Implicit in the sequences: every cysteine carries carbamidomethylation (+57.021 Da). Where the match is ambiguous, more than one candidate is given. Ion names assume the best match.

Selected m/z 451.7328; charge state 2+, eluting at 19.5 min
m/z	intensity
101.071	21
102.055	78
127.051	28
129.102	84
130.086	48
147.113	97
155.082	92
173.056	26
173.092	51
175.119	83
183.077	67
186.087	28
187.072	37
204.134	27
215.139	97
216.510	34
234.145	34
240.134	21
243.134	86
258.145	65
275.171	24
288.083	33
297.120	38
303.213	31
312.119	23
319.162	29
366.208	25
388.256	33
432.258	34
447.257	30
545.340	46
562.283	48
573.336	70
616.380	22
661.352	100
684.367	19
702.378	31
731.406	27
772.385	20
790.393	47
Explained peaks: 147.113 -> y1 | 275.171 -> y2 | 388.256 -> y3 | 573.336 -> y5 | 702.378 -> y6 | 129.102 -> y1-H2O | 130.086 -> y1-NH3 | 258.145 -> y2-NH3 | 684.367 -> y6-H2O | 183.077 -> b2-H2O | 312.119 -> b3-H2O | 102.055 -> a1 | 173.092 -> a2 | 101.071 -> imm Q
What it could be:
#1 EAEGQLQK (0.99)
Bond coverage: 5 of 7
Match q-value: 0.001
Protein match: Plectin (PLEC, Q15149)
Location: 870-877
Protein's organism: Homo sapiens
Precursor neutral mass: 901.451 Da
Residues whose order the peaks leave open: E1-A2, G4-Q5

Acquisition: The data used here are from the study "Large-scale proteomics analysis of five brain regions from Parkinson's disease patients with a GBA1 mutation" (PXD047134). Taxonomy: Homo sapiens. Sample conditions: material: brain tissue; clinical group: control. Digestion: trypsin. The instrument was Q Exactive HF, and the fragmentation method was HCD.